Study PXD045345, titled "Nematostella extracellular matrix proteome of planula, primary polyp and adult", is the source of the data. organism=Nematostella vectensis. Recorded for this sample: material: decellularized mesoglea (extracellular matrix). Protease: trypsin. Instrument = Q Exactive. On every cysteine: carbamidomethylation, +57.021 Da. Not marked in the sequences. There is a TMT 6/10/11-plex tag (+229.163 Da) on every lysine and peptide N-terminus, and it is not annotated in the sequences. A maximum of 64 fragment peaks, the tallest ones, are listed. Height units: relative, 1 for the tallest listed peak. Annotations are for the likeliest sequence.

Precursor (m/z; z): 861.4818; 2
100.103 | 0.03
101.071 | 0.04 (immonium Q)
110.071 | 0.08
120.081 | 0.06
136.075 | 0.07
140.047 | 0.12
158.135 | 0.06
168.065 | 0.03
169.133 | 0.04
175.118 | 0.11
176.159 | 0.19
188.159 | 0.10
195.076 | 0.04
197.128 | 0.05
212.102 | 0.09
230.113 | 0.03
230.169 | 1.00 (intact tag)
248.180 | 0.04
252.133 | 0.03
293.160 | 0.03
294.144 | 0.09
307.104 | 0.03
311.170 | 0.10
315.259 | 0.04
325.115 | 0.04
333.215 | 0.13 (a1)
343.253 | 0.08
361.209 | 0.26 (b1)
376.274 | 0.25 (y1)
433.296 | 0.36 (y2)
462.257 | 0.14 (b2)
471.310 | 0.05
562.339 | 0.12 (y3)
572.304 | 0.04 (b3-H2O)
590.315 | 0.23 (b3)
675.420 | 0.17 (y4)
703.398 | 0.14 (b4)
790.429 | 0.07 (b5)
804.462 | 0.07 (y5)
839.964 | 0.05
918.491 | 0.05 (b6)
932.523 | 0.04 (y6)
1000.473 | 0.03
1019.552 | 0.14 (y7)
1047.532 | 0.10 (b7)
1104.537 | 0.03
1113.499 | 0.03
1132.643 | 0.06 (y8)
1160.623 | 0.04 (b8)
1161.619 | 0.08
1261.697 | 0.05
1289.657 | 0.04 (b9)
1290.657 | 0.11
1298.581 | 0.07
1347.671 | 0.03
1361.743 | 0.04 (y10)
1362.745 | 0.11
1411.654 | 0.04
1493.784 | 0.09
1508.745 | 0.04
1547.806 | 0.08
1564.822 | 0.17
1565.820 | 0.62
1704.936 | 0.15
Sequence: MTQLSQELEGK
Probability correct: 0.99
Monoisotopic mass: 1720.9435 Da
Backbone bonds with an ion: 10 of 10
Measured neutral mass: 1720.949 Da
Residues whose order the peaks leave open: none